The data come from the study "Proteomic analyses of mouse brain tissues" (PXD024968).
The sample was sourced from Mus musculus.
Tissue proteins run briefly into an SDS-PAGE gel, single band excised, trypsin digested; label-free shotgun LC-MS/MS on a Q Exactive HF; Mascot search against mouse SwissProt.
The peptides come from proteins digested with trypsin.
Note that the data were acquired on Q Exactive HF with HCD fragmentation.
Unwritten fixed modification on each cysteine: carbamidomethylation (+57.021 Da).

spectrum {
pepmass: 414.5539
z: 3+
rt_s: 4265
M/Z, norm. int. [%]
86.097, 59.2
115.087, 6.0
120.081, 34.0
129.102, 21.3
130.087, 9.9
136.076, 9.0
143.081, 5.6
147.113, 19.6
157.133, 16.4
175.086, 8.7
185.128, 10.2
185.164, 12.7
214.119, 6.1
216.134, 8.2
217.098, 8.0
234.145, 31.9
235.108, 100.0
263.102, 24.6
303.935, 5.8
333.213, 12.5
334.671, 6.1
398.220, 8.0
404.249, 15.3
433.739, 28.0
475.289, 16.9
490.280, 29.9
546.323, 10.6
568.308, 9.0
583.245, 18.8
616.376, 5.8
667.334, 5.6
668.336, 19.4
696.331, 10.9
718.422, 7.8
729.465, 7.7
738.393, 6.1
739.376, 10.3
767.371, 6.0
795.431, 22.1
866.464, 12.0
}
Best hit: none found
Observed mass: 1240.640 Da